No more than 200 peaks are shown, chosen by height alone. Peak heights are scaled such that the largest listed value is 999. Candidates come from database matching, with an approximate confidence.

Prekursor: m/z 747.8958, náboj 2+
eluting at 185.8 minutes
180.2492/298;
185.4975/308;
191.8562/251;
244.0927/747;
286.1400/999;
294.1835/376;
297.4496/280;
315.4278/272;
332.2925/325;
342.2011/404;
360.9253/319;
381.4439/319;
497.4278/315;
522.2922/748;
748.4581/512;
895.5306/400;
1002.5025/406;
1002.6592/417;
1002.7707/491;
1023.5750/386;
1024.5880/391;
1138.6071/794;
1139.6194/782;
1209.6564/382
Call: GDIADGAFLLDLFK (prob. 90%)
Modifications: none
Formula: C70H107N15O21
Calculated mass: 1493.7766 Da
Error: +0.3 ppm
Cleavages seen: 6 of 13
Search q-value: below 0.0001
Source protein: dTDP-glucose 4,6-dehydratase (rfbB, Q8KFL8)
Protein positions: 58-71
Taxon: Chlorobaculum tepidum
Marked peaks:
m/z 294.1835: y2 +FK
m/z 522.2922: y4 +DL
m/z 895.5306: y7 +FLL
m/z 1023.5750: y9 +GA
m/z 1138.6071: y10 +D
m/z 1209.6564: y11 +A
m/z 286.1400: b3 +GDI
m/z 244.0927: internal-ADG
m/z 342.2011: internal-LLD
m/z 1139.6194: y10 iso1

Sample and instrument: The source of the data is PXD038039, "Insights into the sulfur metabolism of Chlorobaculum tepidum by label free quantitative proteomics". Material from Chlorobaculum tepidum TLS was analysed. Recorded for this sample: material: whole cell lysate; time: 40 hours post incubation. Digestion enzyme: trypsin. MS2 fragmentation method: HCD.